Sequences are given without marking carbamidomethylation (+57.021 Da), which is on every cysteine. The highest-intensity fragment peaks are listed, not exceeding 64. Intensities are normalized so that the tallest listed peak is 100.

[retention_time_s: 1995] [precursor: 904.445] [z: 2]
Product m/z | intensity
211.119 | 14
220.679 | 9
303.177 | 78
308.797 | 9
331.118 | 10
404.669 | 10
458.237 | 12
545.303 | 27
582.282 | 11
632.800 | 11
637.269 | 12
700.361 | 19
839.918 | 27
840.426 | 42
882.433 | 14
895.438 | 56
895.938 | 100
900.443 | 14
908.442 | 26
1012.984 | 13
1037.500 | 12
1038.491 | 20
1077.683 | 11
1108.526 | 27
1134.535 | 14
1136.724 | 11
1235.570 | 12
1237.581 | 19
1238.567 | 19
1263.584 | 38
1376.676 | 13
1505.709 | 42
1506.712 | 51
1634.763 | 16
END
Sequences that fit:
  ETARLEAEAYELEQR [99%]
PTMs: none
Monoisotopic mass: 1806.8748 Da
Bond coverage: 10 of 14
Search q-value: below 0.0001
From protein: ATP synthase subunit 4 (CTHT_0003360, G0RZL3)
Organism: Chaetomium thermophilum
Precursor neutral mass: 1806.875 Da
Order not shown by the fragments: T2-R4, A9-Y10, Q14-R15
Labelled peaks: y2 (303.177), y4 (545.303), y7 (908.442), y8 (1037.500), y9 (1108.526), y10 (1237.581), y14++ (839.918), b4 (458.237), b6 (700.361), b8 (900.443), b10 (1134.535), b11 (1263.584), b12 (1376.676), b13 (1505.709), b8-H2O (882.433), p-H2O++ (895.438), p-NH3++ (895.938), y14++ M+1 (840.426), b13 M+1 (1506.712)

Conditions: The sample analysed here came from Thermochaetoides thermophila. Mitochondrial complex I was purified from the thermophilic fungus Chaetomium thermophilum for a cryo-EM structure study. A single proteomic run checks the protein composition of the purified complex. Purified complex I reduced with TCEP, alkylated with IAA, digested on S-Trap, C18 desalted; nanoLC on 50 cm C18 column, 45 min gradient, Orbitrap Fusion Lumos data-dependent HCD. The sample: material: purified mitochondrial complex I. Peptides were generated by digestion with trypsin. Instrument: Orbitrap Fusion Lumos; fragmentation: HCD.